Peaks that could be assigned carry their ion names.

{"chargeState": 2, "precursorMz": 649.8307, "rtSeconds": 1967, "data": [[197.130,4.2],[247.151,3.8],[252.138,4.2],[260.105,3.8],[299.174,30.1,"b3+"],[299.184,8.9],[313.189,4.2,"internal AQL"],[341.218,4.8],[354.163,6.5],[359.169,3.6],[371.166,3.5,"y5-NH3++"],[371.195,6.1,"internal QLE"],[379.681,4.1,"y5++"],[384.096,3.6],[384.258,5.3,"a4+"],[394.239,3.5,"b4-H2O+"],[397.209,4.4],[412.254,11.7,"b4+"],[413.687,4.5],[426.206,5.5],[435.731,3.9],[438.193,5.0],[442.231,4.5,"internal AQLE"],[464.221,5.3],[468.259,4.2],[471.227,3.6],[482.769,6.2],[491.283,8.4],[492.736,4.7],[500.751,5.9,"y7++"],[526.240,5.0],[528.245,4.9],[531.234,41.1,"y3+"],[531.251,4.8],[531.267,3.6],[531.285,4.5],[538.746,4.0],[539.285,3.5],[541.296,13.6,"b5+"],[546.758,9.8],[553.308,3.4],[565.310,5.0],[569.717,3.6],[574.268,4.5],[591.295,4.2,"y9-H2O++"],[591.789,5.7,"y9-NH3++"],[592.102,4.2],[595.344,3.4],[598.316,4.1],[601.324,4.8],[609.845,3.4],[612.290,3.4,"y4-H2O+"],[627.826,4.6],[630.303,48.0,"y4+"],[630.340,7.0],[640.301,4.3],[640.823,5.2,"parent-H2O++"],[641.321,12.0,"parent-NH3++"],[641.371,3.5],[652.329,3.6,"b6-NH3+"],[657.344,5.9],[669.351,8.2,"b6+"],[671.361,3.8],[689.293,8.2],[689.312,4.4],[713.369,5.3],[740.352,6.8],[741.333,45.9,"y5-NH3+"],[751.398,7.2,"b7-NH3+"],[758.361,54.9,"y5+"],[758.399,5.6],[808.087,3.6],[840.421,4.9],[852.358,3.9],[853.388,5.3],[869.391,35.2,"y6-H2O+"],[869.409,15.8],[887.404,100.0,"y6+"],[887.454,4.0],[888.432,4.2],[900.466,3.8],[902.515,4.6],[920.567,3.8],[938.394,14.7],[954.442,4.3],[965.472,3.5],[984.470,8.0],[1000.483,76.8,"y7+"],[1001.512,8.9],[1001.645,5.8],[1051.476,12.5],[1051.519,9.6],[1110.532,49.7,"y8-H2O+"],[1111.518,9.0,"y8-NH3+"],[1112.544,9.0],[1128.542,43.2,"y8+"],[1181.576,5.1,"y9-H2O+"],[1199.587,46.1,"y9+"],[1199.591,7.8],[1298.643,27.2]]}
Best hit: VAQLEQVY[Phospho]IR (confidence 0.99)
Molecular formula: C55H92N15O19P
Precursor error: +2.8 ppm
Explained intensity: 64%
Bonds covered: 7 of 9
From protein: Small nuclear ribonucleoprotein Sm D3 (SNRPD3, P62318)
Protein's organism: Homo sapiens
Observed mass: 1297.647 Da

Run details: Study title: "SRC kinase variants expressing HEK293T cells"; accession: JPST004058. Organism of origin: Homo sapiens. Sample details: strain: HEK293T; material: cell lysate; extract: TiO2 phosphopeptide enrichment. Proteolytic enzyme: trypsin.